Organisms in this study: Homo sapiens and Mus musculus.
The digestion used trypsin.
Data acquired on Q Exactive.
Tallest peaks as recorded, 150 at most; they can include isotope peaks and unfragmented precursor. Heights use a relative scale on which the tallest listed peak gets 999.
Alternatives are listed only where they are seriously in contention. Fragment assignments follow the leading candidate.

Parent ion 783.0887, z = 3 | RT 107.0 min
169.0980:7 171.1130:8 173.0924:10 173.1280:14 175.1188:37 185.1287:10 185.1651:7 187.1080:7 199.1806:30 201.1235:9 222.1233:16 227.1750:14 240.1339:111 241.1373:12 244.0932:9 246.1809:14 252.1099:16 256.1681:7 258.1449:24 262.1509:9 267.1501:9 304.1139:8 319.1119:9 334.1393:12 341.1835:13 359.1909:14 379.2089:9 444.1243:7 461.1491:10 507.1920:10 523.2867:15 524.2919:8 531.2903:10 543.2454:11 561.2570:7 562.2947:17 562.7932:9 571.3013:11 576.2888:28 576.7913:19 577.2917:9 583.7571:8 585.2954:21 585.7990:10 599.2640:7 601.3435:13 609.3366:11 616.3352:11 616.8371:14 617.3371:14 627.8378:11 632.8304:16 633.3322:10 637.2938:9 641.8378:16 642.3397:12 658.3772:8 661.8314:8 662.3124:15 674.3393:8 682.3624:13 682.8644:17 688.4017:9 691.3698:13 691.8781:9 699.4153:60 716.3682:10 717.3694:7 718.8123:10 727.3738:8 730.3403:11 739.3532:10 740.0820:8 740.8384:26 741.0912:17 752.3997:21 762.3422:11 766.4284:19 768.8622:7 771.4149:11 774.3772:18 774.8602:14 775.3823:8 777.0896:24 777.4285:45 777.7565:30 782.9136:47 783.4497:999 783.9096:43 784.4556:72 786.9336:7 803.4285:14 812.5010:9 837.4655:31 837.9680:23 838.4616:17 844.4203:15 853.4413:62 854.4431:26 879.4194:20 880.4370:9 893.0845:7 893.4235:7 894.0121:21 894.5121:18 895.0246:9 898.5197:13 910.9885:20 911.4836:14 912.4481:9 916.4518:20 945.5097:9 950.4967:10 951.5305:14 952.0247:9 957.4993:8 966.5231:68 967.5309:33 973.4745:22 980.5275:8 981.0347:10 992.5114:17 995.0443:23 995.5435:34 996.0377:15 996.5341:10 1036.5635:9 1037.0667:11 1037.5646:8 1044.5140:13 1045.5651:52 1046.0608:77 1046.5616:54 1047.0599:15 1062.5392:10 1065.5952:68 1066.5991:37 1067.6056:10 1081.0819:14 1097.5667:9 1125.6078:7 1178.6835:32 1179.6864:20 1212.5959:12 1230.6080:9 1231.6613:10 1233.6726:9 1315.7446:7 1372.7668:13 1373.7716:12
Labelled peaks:
- 171.11: internal LG
- 173.13: internal IS-CO
- 201.12: internal IS
- 240.13: b2-H2O
- 241.14: b2-H2O isotope
- 246.18: y2
- 258.14: b2
- 262.15: y5^2+
- 304.11: internal TSD
- 341.18: b3-H2O
- 359.19: b3
- 523.29: y5
- 524.29: y5 isotope
- 543.25: b5-H2O
- 561.26: b5
- 576.29: b11-H2O^2+
- 576.79: b11-H2O^2+ isotope
- 577.29: b11-H2O^2+ 2nd isotope
- 585.30: b11^2+
- 585.80: b11^2+ isotope
- 632.83: b12-H2O^2+
- 633.33: b12-H2O^2+ isotope
- 641.84: b12^2+
- 642.34: b12^2+ isotope
- 658.38: y12^2+
- 674.34: b6
- 682.36: b13-H2O^2+
- 682.86: b13-NH3^2+
- 691.37: b13^2+
- 740.08: y21^3+
- 752.40: y7
- 777.09: precursor-H2O^3+
- 777.43: precursor-NH3^3+
- 777.76: precursor-NH3^3+ isotope
- 837.47: y16^2+
- 837.97: y16^2+ isotope
- 844.42: b8-H2O
- 853.44: y8
- 854.44: y8 isotope
- 894.01: y17^2+
- 894.51: y17^2+ isotope
- 951.53: y18^2+
- 952.02: y18^2+ isotope
- 957.50: b9-H2O
- 966.52: y9
- 967.53: y9 isotope
- 995.04: y19^2+
- 995.54: y19^2+ isotope
- 996.04: y19^2+ 2nd isotope
- 996.53: y19^2+ 3rd isotope
- 1036.56: y20-H2O^2+
- 1037.07: y20-H2O^2+ isotope
- 1037.56: y20-H2O^2+ 2nd isotope
- 1045.57: y20^2+
- 1046.06: y20^2+ isotope
- 1046.56: y20^2+ 2nd isotope
- 1047.06: y20^2+ 3rd isotope
- 1065.60: y10
- 1066.60: y10 isotope
- 1067.61: y10 2nd isotope
- 1178.68: y11
- 1179.69: y11 isotope
- 1315.74: y12
- 1372.77: y13
- 1373.77: y13 isotope
Interpretation: EKTSDISTLGHLVITTQGGYVK [confident]
Elemental formula: C103H171N27O35; Calculated mass: 2346.2431 Da; Intensity explained: 40%; Source protein: Dual E2 ubiquitin-conjugating enzyme/E3 ubiquitin-protein ligase BIRC6 (BIRC6, Q9NR09); Residues: 892-913; Organism: Homo sapiens